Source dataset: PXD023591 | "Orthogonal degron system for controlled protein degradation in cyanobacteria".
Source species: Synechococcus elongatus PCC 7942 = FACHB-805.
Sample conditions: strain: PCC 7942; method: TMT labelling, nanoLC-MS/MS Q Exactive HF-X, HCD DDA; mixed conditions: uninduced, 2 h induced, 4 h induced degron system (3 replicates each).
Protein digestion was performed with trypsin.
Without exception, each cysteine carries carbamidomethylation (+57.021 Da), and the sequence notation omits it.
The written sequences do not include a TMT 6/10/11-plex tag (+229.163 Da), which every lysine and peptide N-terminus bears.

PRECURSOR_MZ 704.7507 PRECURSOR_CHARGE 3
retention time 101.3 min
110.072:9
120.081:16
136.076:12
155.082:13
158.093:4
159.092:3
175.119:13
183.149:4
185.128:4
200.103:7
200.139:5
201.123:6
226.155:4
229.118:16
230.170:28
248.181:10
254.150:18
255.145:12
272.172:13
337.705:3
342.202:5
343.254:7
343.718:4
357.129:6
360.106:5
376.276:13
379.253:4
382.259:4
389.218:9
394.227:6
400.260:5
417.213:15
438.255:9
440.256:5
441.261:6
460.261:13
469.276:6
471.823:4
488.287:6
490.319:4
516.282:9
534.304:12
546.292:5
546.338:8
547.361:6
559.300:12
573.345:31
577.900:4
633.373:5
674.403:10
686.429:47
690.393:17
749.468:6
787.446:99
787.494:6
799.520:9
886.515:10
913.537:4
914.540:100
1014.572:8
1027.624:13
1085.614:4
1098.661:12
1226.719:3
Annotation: 136.076 is Imm-Y, 155.082 is PG internal, 158.093 is y(1)-NH3, 175.119 is y(1), 185.128 is LA internal, 200.103 is AQ internal, 201.123 is LD-CO internal, 229.118 is LD internal, 230.170 is intact tag, 254.150 is VPG internal, 255.145 is y(2)-NH3, 272.172 is y(2), 342.202 is LLD internal, 394.227 is y(7)++, 417.213 is PGVY internal, 460.261 is b(2), 516.282 is PGVYV internal, 534.304 is y(4), 573.345 is b(3), 633.373 is y(5), 686.429 is b(4), 690.393 is y(6), 787.446 is y(7), 799.520 is b(5), 886.515 is y(8), 914.540 is b(6), 1014.572 is y(9), 1027.624 is b(7), 1085.614 is y(10), 1098.661 is b(8), 1226.719 is b(9)
Proposed peptides:
1) TELLLDLAQVPGVYVPR (0.99)
PTMs: only the fixed ones
Formula: C95[13C]4H163N22[15N]O27
Share of listed intensity explained: 73%
Cleavages seen: 14 of 16
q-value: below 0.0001
Neutral mass: 2111.230 Da